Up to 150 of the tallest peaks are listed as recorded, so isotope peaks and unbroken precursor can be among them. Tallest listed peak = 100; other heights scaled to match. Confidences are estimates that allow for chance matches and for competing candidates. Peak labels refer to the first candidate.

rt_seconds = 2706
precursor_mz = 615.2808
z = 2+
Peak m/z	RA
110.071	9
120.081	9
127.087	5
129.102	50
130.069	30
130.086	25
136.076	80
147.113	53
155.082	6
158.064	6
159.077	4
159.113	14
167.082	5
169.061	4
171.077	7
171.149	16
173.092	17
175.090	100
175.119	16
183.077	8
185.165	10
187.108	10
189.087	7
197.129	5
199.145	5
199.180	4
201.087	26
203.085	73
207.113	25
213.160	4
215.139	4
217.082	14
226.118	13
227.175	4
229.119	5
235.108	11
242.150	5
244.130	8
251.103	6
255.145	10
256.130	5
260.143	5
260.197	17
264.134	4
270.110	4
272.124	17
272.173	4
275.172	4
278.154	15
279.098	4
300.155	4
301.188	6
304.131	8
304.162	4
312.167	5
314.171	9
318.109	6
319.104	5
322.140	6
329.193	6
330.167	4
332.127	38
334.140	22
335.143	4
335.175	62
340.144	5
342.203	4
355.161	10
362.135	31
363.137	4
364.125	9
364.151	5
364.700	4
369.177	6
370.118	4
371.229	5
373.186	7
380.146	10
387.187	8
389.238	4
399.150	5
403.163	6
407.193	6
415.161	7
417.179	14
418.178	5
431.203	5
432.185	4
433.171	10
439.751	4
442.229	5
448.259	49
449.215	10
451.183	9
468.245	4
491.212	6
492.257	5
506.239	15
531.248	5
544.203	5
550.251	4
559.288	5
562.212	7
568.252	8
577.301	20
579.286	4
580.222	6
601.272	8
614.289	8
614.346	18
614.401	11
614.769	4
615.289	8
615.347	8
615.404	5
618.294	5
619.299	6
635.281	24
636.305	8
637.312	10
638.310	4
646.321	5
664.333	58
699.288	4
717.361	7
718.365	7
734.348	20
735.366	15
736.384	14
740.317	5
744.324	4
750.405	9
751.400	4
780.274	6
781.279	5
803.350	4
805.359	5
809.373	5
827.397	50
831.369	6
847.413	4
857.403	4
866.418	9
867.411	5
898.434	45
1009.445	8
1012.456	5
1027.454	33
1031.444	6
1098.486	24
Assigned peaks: 129.102 y1-H2O; 130.086 y1-NH3; 136.076 Y immonium; 147.113 y1; 173.092 internal-AE-CO; 175.090 a2; 183.077 internal-AE-H2O; 189.087 internal-SE-CO; 201.087 internal-AE; 203.085 b2; 207.113 internal-AY-CO; 217.082 internal-SE; 235.108 internal-AY; 251.103 internal-YS; 260.143 y2-H2O; 272.124 internal-AEA; 278.154 y2; 300.155 internal-EIG; 304.131 a3; 322.140 internal-AYS; 330.167 internal-SEI; 332.127 b3; 335.175 y3; 362.135 internal-YSE-H2O; 363.137 internal-YSE-H2O isotope; 364.151 internal-EAY; 380.146 internal-YSE; 387.187 internal-SEIG; 403.163 b4; 448.259 y4; 451.183 internal-EAYS; 559.288 y5-H2O; 577.301 y5; 646.321 y6-H2O; 664.333 y6; 827.397 y7; 898.434 y8
Peptide candidates: {"MAEAYSEIGMK": "99%"}
PTMs: none | Formula: C52H84N12O18S2 | Calculated monoisotopic mass: 1228.5468 Da | Mass error: +0.2 ppm | Explained intensity: 52% | Bonds covered: 9 of 10 | Observed mass: 1228.547 Da

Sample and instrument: Species: Homo sapiens. Sample details: clinical group: histologically normal; time: adult; material: CD8+ T cells; extract: basic reversed-phase peptide fractionation; method: basic reversed-phase fractionation, LTQ Orbitrap Elite; fraction: 03. The digestion used trypsin. Frag. method: HCD.